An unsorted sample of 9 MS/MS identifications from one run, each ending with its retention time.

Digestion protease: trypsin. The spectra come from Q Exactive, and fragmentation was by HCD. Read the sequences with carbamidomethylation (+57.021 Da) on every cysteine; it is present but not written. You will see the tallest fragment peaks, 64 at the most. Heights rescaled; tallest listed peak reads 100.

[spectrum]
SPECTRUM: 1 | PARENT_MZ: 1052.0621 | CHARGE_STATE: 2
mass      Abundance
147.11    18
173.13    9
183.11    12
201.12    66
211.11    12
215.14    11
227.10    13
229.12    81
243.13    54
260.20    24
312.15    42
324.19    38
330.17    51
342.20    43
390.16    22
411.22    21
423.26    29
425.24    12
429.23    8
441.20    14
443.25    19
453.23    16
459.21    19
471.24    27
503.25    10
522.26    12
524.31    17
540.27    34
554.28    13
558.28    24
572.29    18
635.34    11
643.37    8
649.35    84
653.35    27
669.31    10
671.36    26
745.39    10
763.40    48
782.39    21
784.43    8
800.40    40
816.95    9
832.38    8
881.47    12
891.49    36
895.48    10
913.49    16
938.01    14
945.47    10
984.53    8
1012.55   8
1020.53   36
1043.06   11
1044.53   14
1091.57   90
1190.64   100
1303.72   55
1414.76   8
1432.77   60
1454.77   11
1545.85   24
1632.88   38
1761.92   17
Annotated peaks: 147.11 (y1 +K), 260.20 (y2 +L), 423.26 (y3 +Y), 649.35 (y5 +PE), 763.40 (y6 +N), 891.49 (y7 +K), 1020.53 (y8 +E), 1091.57 (y9 +A), 1190.64 (y10 +V), 1303.72 (y11 +I), 1432.77 (y12 +E), 1545.85 (y13 +L), 1632.88 (y14 +S), 816.95 (y14++), 1761.92 (y15 +E), 881.47 (y15++), 938.01 (y16++ +L), 229.12 (b2 +EV), 342.20 (b3 +L), 471.24 (b4 +E), 558.28 (b5 +S), 671.36 (b6 +L), 800.40 (b7 +E), 913.49 (b8 +I), 1012.55 (b9 +V), 1454.77 (b13), 745.39 (y6-H2O), 1414.76 (y12-H2O), 211.11 (b2-H2O), 324.19 (b3-H2O), 453.23 (b4-H2O), 540.27 (b5-H2O), 653.35 (b6-H2O), 782.39 (b7-H2O), 895.48 (b8-H2O), 201.12 (a2), 443.25 (a4), 643.37 (a6), 1043.06 (p-H2O++), 215.14 (LE-CO internal), 227.10 (PE internal), 243.13 (LE internal), 312.15 (LES-H2O internal), 330.17 (LES internal), 390.16 (PEY internal), 429.23 (VLES internal), 459.21 (ESLE internal), 503.25 (PEYL internal)
Possible peptides:
1) EVLESLEIVAEKNPEYLK (firm)
RT: 30.8 min

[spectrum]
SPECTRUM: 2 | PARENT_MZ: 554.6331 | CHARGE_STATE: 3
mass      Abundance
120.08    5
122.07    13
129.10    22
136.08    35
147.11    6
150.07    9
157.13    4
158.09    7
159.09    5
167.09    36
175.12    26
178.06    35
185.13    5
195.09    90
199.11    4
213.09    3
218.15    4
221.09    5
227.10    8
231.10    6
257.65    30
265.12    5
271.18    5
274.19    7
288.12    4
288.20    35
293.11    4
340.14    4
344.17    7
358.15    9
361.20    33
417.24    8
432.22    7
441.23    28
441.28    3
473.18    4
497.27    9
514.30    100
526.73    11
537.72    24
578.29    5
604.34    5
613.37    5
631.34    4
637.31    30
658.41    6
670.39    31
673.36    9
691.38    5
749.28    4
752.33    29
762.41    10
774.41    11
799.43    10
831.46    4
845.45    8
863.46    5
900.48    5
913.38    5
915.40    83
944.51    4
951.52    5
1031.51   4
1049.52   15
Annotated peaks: 175.12 (y1 +R), 288.20 (y2 +L), 417.24 (y3 +E), 514.30 (y4 +P), 257.65 (y4++), 613.37 (y5 +V), 670.39 (y6 +G), 799.43 (y7 +E), 900.48 (y8 +T), 441.28 (b4), 604.34 (b5 +Y), 691.38 (b6 +S), 762.41 (b7 +A), 863.46 (b8 +T), 1049.52 (b10 +EG), 158.09 (y1-NH3), 271.18 (y2-NH3), 497.27 (y4-NH3), 673.36 (b6-H2O), 845.45 (b8-H2O), 1031.51 (b10-H2O), 288.12 (TEG internal), 136.08 (Imm-Y)
Possible peptides:
1) KALQYSATEGVPELR (firm)
Likely interfering peptide: GHYDFEWR (2+), giving 195.09 (b2), 358.15 (b3), 361.20 (y2), 473.18 (b4), 637.31 (y4), 749.28 (b6), 752.33 (y5), 915.40 (y6)
RT: 15.9 min

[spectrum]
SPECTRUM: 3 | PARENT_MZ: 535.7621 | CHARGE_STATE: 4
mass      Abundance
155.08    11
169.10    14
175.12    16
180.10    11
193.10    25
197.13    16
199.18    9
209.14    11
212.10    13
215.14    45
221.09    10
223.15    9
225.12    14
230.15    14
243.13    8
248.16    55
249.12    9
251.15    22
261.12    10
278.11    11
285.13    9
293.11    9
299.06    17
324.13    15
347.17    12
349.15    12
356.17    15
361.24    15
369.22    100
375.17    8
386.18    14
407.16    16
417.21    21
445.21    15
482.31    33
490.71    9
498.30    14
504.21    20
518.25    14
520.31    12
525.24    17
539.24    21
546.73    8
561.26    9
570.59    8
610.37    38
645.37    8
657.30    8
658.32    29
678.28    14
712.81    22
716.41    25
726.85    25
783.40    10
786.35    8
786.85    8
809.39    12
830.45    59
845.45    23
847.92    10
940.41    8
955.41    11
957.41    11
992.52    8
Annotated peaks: 248.16 (y2 +TK), 361.24 (y3 +I), 498.30 (y4 +H), 645.37 (y5 +F), 716.41 (y6 +A), 845.45 (y7 +E), 992.52 (y8 +F), 658.32 (y11++ +ADH), 726.85 (y12++ +H), 783.40 (y13++ +I), 847.92 (y14++ +E), 169.10 (b2 +AP), 712.81 (b13++), 230.15 (y2-H2O), 212.10 (PGG internal), 278.11 (GGY internal), 324.13 (HAD internal), 356.17 (AFH internal), 375.17 (PGGY internal), 407.16 (GGYE internal), 504.21 (PGGYE internal)
Possible peptides:
1) APGGYEIHADHFEAFHITK (firm)
RT: 16.9 min

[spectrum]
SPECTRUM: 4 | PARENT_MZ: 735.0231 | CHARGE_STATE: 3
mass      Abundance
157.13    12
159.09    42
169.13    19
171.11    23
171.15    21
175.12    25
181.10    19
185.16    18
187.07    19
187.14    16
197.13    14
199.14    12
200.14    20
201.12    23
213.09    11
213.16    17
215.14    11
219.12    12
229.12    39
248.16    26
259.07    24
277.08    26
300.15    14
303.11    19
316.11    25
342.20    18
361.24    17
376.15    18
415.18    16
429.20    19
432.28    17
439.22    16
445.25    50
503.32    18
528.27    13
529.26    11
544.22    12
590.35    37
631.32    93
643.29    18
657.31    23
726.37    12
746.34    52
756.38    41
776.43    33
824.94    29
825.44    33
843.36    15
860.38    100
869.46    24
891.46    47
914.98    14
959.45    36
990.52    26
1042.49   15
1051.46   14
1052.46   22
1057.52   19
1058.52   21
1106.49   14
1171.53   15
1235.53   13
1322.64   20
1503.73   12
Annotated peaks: 175.12 (y1 +R), 445.25 (y4 +GNV), 631.32 (y6 +GE), 746.34 (y7 +D), 860.38 (y8 +N), 959.45 (y9 +V), 1106.49 (y10 +M(ox)), 1235.53 (y11 +E), 171.11 (b2 +IG), 300.15 (b3 +E), 429.20 (b4 +E), 528.27 (b5 +V), 657.31 (b6 +E), 756.38 (b7 +V), 869.46 (b8 +L), 843.36 (y8-NH3), 1042.49 (y10-CH4SO), 1171.53 (y11-CH4SO), 316.11 (GEE internal), 342.20 (EVL internal), 376.15 (VEM(ox) internal), 415.18 (GEEV internal)
Possible peptides:
1) IGEEVEVLVEM(ox)VNDGEGNVR (firm)
Likely interfering peptide: VVKPFTDANPHITVEPTVVDWSAALTK (4+), giving 199.14 (b2), 248.16 (y2), 361.24 (y3), 432.28 (y4), 503.32 (y5), 590.35 (y6), 776.43 (y7), 891.46 (y8), 990.52 (y9)
RT: 39.9 min

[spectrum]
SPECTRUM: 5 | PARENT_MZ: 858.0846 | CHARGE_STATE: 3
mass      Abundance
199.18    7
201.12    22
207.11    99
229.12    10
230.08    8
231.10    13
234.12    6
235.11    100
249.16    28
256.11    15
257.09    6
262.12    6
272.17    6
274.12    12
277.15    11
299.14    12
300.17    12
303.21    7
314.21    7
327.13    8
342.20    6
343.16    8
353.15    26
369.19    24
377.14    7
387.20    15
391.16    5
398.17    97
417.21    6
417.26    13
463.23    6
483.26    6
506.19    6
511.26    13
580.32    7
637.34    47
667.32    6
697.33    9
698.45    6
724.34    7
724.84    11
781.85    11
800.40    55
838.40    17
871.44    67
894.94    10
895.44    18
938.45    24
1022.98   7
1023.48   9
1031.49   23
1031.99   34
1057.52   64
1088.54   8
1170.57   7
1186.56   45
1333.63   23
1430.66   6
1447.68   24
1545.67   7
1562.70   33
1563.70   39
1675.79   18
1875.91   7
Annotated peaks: 303.21 (y2 +KR), 417.26 (y3 +N), 580.32 (y4 +Y), 637.34 (y5 +G), 800.40 (y6 +Y), 871.44 (y7 +A), 1057.52 (y8 +W), 1186.56 (y9 +E), 1333.63 (y10 +F), 667.32 (y10++), 1447.68 (y11 +N), 724.34 (y11++), 1562.70 (y12 +D), 781.85 (y12++), 1675.79 (y13 +L), 838.40 (y13++), 894.94 (y14++ +L), 1875.91 (y15 +S), 938.45 (y15++), 1031.49 (y16++ +W), 235.11 (b2 +AY), 398.17 (b3 +Y), 511.26 (b4 +L), 697.33 (b5 +W), 1430.66 (y11-NH3), 1545.67 (y12-NH3), 1022.98 (y16-NH3++), 207.11 (a2), 483.26 (a4), 201.12 (SL internal), 229.12 (LD internal), 230.08 (DN internal), 234.12 (NF-CO internal), 249.16 (YL-CO internal), 256.11 (WS-H2O internal), 262.12 (NF internal), 272.17 (LW-CO internal), 274.12 (WS internal), 277.15 (YL internal), 299.14 (YY-CO internal), 300.17 (LW internal), 314.21 (SLL internal), 327.13 (YY internal), 342.20 (LLD internal), 343.16 (LDN internal), 369.19 (LWS-H2O internal), 377.14 (DNF internal), 387.20 (LWS internal), 391.16 (NFE internal), 463.23 (YLW internal), 506.19 (DNFE internal), 724.84 (y11++ iso1), 895.44 (y14++ iso1), 1031.99 (y16++ iso1), 1563.70 (y12 iso1)
Possible peptides:
1) AYYLWSLLDNFEWAYGYNKR (firm)
RT: 56.9 min

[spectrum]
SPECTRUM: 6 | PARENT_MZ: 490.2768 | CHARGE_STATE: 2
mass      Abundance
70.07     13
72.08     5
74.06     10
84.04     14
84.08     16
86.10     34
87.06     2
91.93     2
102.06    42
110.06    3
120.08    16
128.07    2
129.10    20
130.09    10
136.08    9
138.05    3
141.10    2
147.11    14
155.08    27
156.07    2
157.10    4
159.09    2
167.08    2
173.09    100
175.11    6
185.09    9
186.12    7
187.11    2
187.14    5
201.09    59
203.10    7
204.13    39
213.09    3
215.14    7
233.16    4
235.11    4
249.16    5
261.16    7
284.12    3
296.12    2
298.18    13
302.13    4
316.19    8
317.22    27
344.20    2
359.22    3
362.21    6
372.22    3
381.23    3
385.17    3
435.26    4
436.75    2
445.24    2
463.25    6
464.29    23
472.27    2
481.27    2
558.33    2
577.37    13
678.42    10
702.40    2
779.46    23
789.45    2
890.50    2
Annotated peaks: 147.11 (y1 +K), 204.13 (y2 +G), 317.22 (y3 +L), 464.29 (y4 +F), 577.37 (y5 +L), 678.42 (y6 +T), 779.46 (y7 +T), 201.09 (b2 +AE), 302.13 (b3 +T), 129.10 (y1-H2O), 130.09 (y1-NH3), 186.12 (y2-H2O), 187.11 (y2-NH3), 381.23 (y7-H2O++), 890.50 (y8-H2O), 284.12 (b3-H2O), 385.17 (b4-H2O), 173.09 (a2), 481.27 (p-H2O++), 175.11 (TT-CO internal), 185.09 (TT-H2O internal), 187.14 (TL-CO internal), 203.10 (TT internal), 215.14 (TL internal), 233.16 (LF-CO internal), 261.16 (LF internal), 298.18 (TTL-H2O internal), 316.19 (TTL internal), 344.20 (TLF-H2O internal), 362.21 (TLF internal), 463.25 (TTLF internal), 74.06 (Imm-T), 84.04 (Imm-E-H2O), 84.08 (Imm-K-NH3), 86.10 (Imm-L/I), 102.06 (Imm-E), 120.08 (Imm-F)
Possible peptides:
1) AETTLFLGK (firm)
RT: 18.9 min

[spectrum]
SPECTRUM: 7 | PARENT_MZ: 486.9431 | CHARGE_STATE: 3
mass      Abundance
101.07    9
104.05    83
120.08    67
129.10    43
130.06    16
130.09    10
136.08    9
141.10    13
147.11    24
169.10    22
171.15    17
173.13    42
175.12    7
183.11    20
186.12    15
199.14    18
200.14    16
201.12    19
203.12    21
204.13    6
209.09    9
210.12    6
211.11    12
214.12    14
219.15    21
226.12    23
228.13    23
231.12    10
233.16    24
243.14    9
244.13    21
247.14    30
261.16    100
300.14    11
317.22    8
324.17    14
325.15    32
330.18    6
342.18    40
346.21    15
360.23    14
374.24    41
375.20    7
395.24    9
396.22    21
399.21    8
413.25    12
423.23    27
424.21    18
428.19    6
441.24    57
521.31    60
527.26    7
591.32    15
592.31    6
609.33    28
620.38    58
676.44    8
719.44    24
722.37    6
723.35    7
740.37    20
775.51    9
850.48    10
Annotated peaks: 147.11 (y1 +K), 261.16 (y2 +N), 374.24 (y3 +I), 521.31 (y4 +F), 620.38 (y5 +V), 719.44 (y6 +V), 360.23 (y6++), 850.48 (y7 +M), 228.13 (b2 +QV), 342.18 (b3 +N), 441.24 (b4 +V), 609.33 (b6 +PA), 740.37 (b7 +M), 129.10 (y1-H2O), 130.09 (y1-NH3), 243.14 (y2-H2O), 244.13 (y2-NH3), 210.12 (b2-H2O), 211.11 (b2-NH3), 324.17 (b3-H2O), 325.15 (b3-NH3), 423.23 (b4-H2O), 424.21 (b4-NH3), 591.32 (b6-H2O), 592.31 (b6-NH3), 722.37 (b7-H2O), 723.35 (b7-NH3), 101.07 (a1), 200.14 (a2), 413.25 (a4), 141.10 (PA-CO internal), 169.10 (PA internal), 171.15 (VV-CO internal), 186.12 (VN-CO internal), 199.14 (VV internal), 203.12 (MV-CO internal), 214.12 (VN internal), 219.15 (VF-CO internal), 231.12 (MV internal), 247.14 (VF internal), 300.14 (PAM internal), 330.18 (MVV internal), 346.21 (VVF internal), 375.20 (FIN internal), 399.21 (VPAM internal), 104.05 (Imm-M), 120.08 (Imm-F)
Possible peptides:
1) QVNVPAMVVFINK (firm)
RT: 35.0 min

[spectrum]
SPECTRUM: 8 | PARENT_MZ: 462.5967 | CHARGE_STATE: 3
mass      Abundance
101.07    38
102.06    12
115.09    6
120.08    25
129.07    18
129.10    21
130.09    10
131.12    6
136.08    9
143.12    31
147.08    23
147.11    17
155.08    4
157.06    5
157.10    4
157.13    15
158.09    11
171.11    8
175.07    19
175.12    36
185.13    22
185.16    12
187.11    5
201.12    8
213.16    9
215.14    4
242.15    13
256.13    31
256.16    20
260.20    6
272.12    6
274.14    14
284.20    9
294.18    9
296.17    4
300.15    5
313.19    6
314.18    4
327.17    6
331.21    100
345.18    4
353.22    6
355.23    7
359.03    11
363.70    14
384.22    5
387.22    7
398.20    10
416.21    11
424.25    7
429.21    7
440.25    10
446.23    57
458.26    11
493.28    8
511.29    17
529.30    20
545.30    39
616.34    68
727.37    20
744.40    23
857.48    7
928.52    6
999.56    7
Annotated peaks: 175.12 (y1 +R), 331.21 (y3 +GV), 446.23 (y4 +D), 545.30 (y5 +V), 616.34 (y6 +A), 744.40 (y7 +Q), 857.48 (y8 +L), 928.52 (y9 +A), 999.56 (y10 +A), 175.07 (b2 +SS), 274.14 (b3 +V), 387.22 (b4 +I), 458.26 (b5 +A), 529.30 (b6 +A), 158.09 (y1-NH3), 314.18 (y3-NH3), 429.21 (y4-NH3), 727.37 (y7-NH3), 363.70 (y7-H2O++), 157.06 (b2-H2O), 256.13 (b3-H2O), 440.25 (b5-H2O), 511.29 (b6-H2O), 147.08 (a2), 129.10 (GV-CO internal), 143.12 (AV-CO internal), 157.10 (GV internal), 157.13 (IA-CO internal), 171.11 (AV internal), 185.13 (IA internal), 185.16 (VI-CO internal), 187.11 (SV internal), 213.16 (VI internal), 242.15 (LQ internal), 256.16 (IAA internal), 272.12 (VDG internal), 284.20 (VIA internal), 313.19 (ALQ internal), 355.23 (VIAA internal), 384.22 (AALQ internal), 101.07 (Imm-Q)
Possible peptides:
1) SSVIAALQAVDGVR (firm)
RT: 31.2 min

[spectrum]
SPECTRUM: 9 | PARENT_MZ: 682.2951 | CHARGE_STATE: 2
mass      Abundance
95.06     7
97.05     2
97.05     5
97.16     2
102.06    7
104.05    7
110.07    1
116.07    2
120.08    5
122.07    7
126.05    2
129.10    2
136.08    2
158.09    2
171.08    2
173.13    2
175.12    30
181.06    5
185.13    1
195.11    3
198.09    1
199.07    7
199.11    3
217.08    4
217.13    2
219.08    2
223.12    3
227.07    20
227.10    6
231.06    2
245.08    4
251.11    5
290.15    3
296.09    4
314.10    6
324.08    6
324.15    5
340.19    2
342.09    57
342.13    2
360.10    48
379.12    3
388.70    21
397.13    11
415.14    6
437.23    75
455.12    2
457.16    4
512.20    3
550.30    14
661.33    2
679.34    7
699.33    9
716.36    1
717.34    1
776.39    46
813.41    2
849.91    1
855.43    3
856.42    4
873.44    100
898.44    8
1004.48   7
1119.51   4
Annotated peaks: 175.12 (y1 +R), 290.15 (y2 +D), 550.30 (y4 +LF), 679.34 (y5 +E), 776.39 (y6 +P), 388.70 (y6++), 873.44 (y7 +P), 437.23 (y7++), 1004.48 (y8 +M), 1119.51 (y9 +D), 245.08 (b2 +ED), 360.10 (b3 +D), 158.09 (y1-NH3), 661.33 (y5-H2O), 855.43 (y7-H2O), 856.42 (y7-NH3), 227.07 (b2-H2O), 342.09 (b3-H2O), 102.06 (a1), 217.08 (a2), 195.11 (PP internal), 199.11 (PE-CO internal), 227.10 (PE internal), 231.06 (DD internal), 324.15 (PPE internal), 340.19 (PEL internal), 699.33 (PPELFD internal), 104.05 (Imm-M), 120.08 (Imm-F)
Possible peptides:
1) EDDMPPELFDR (firm)
RT: 26.4 min